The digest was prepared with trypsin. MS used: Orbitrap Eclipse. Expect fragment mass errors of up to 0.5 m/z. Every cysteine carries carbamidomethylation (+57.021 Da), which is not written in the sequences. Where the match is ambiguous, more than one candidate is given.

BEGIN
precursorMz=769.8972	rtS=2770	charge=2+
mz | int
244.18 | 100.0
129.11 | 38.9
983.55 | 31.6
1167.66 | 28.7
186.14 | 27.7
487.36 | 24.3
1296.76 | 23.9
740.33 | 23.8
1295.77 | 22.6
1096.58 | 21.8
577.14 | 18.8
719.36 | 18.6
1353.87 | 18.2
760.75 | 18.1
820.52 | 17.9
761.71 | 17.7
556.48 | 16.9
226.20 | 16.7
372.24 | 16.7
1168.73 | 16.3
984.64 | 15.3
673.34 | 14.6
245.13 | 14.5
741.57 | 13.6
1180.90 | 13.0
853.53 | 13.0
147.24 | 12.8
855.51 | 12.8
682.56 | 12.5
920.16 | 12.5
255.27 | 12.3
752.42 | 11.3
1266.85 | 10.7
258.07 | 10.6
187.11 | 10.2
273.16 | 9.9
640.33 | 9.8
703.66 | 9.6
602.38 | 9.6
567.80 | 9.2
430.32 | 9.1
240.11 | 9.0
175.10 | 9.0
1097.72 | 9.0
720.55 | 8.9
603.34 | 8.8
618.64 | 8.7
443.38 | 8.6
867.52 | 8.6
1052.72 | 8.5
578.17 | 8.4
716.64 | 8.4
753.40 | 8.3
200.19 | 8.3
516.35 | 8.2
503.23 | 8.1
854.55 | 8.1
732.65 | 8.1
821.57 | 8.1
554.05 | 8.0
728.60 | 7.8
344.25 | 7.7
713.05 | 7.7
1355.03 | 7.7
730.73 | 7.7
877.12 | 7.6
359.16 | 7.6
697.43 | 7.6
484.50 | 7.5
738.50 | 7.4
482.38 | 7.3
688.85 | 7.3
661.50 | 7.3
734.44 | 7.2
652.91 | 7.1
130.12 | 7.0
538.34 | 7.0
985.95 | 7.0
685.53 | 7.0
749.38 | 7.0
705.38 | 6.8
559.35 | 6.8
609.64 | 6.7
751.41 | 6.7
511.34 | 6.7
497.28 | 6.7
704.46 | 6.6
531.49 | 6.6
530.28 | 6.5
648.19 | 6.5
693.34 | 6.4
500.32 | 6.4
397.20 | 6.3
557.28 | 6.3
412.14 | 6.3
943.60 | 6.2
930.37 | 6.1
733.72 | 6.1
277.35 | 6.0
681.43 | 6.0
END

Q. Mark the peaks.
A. y1 +K (147.24), y2 +P (244.18), y3 +D (359.16), y4 +A (430.32), y5 +G (487.36), y6 +D (602.38), y7 +A (673.34), y8 +F (820.52), y9 +Y (983.55), y10 +L (1096.58), y11 +A (1167.66), y12 +V (1266.85), y13 +S (1353.87), b2 +GK (186.14), b3 +S (273.16), b4 +V (372.24), b5 +A (443.38), b6 +L (556.48), b7 +Y (719.36), b10 +FAD (1052.72), b13 +GAD (1295.77), y1-H2O (129.11), y2-H2O (226.20), b3-H2O (255.27), b6-H2O (538.34), a4 (344.25), b7 isotope (720.55), y8 isotope (821.57), y9 isotope (984.64), y10 isotope (1097.72), y11 isotope (1168.73), y13 isotope (1355.03)

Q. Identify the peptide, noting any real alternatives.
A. GKSVALYFADGADPK
P(correct): 99%

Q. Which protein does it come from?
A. PDI family protein (TGME49_232410, A0A125YMM3), residues 70 to 84.